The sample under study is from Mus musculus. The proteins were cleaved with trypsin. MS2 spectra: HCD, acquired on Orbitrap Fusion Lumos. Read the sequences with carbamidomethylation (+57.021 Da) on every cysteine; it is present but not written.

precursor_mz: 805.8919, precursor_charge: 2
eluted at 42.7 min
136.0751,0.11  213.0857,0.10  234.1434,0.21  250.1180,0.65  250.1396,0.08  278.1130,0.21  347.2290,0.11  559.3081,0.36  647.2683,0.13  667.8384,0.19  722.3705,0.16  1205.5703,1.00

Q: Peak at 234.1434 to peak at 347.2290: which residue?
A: The gap is 113.0856, which matches leucine or isoleucine (L/I), residue mass 113.0841.

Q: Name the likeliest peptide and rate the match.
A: NYKPQEEYPDLSK (confidence 0.99)

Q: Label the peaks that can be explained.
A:
  234.1434 y2
  347.2290 y3
  559.3081 y5
  722.3705 y6
  1205.5703 y10
  278.1130 b2
  250.1180 a2
  213.0857 int PD
  647.2683 int PQEEY
  136.0751 immonium Y

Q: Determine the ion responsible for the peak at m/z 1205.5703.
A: The ion y10 accounts for m/z 1205.5703: the last 10 residues (PQEEYPDLSK), charge 1+.

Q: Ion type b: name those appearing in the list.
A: b2.

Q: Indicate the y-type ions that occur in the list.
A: y2, y3, y5, y6 and y10.

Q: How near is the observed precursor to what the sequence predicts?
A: The theoretical value, m/z 805.8885, yields a relative error of +4.2 ppm.